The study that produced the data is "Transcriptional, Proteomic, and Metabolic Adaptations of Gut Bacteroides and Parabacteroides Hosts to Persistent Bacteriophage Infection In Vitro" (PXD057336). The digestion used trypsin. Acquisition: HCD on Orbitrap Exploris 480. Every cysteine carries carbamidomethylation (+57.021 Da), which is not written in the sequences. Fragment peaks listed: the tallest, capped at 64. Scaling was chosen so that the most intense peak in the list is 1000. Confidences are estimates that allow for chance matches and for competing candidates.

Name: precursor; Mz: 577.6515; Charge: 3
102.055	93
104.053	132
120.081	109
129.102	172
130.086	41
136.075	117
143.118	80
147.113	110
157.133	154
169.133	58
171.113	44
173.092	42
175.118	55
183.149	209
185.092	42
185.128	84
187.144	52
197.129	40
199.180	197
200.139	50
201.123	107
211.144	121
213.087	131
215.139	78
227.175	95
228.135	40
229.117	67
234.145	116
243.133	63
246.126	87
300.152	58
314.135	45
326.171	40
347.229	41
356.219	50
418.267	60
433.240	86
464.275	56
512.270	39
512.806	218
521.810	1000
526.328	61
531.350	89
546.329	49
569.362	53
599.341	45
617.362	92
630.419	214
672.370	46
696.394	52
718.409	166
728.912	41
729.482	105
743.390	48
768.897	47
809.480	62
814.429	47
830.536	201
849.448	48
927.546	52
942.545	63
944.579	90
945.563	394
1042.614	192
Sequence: IIEVAINEMTAITGQK (prob. 99%)
Mods: none; Elemental formula: C75H131N19O25S; Calculated mass: 1729.9284 Da; Mass error: +2.5 ppm; Explained intensity: 21%; Bonds covered: 9 of 15; Measured neutral mass: 1729.933 Da; Stretches of unproven order: V4-A5, I6-E8, T13-Q15
Assignments:
a2	199.180
y1-H2O	129.102
y7	718.409
Imm-M	104.053
y1	147.113
b2	227.175
Imm-E	102.055
y6	617.362
y4	433.240
b5	526.328
b3	356.219
y5	546.329
y8	849.448
y1-NH3	130.086